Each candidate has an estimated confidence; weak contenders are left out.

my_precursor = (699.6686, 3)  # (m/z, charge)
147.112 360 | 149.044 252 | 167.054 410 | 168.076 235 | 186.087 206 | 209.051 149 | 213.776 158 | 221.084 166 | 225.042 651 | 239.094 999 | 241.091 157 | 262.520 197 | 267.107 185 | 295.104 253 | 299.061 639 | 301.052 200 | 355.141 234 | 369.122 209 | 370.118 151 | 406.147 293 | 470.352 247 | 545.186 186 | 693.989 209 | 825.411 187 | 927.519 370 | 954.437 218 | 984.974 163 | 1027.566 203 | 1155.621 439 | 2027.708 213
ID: QGMMDEHIEVGHRFPSVK
Confidence: strong, 90%
Modifications: none; Chemical formula: C90H141N27O27S2; Theoretical neutral mass: 2095.9932 Da; Cleavages seen: 6 of 17; Protein's organism: Nitrospira moscoviensis; Observed mass: 2095.984 Da
Marked peaks: 147.112: y(1) | 168.076: b(2)-H2O | 186.087: b(2) | 406.147: b(7)-H2O++ | 545.186: b(5)-H2O | 693.989: parent-NH3+++ | 825.411: y(14)++ | 927.519: y(8) | 984.974: y(17)++ | 1155.621: y(10)

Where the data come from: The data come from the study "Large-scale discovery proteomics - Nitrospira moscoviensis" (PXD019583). Species sampled: Nitrospira moscoviensis. Sample conditions: run type: fraction series; strain: M-1; genome: NZ_CP011801.1; material: cells; medium: NOB mineral salts medium with nitrite; setting: membrane bioreactor, steady state; extract: soluble protein fraction, high pH reversed-phase fractionated; fraction: high pH fraction 8. Digestion protease: trypsin. Spectrometer: Q Exactive.